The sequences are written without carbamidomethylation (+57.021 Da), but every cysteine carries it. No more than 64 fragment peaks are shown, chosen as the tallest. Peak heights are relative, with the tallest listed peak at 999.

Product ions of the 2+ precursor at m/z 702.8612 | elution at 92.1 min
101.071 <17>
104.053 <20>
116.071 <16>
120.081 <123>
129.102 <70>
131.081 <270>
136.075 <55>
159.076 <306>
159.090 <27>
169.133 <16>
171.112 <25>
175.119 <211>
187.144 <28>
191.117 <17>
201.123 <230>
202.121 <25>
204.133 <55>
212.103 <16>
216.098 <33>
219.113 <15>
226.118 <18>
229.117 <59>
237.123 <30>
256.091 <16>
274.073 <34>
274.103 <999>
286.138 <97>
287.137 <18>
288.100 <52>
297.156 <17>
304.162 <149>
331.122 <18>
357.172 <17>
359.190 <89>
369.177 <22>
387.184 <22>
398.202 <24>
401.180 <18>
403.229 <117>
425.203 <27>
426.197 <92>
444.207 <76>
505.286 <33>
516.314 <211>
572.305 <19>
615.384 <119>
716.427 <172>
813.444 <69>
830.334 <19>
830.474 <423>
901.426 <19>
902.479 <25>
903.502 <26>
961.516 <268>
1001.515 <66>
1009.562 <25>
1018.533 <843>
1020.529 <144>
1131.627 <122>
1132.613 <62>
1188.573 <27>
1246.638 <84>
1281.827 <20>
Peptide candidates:
1) SADLGMNTVLVER (0.99)
PTMs: none; Elemental formula: C58H101N17O21S; Precursor error: -0.0 ppm; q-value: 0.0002; Measured neutral mass: 1403.708 Da
What each peak is: imm. M = 104.053 | a2 = 131.081 | b2 = 159.076 | LG internal = 171.112 | y1 = 175.119 | TV internal = 201.123 | NT internal = 216.098 | DL internal = 229.117 | b3-18 = 256.091 | b3 = 274.103 | DLG internal = 286.138 | y2-17 = 287.137 | y2 = 304.162 | a4 = 359.190 | b4-18 = 369.177 | b4 = 387.184 | y3 = 403.229 | b5-18 = 426.197 | b5 = 444.207 | y4 = 516.314 | y5 = 615.384 | y6 = 716.427 | y7-17 = 813.444 | y7 = 830.474 | y8 = 961.516 | y9-17 = 1001.515 | y9 = 1018.533 | y10 = 1131.627 | y11 = 1246.638

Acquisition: Proteins were subjected to digestion with trypsin. Precursors were fragmented using HCD; instrument: Q Exactive HF.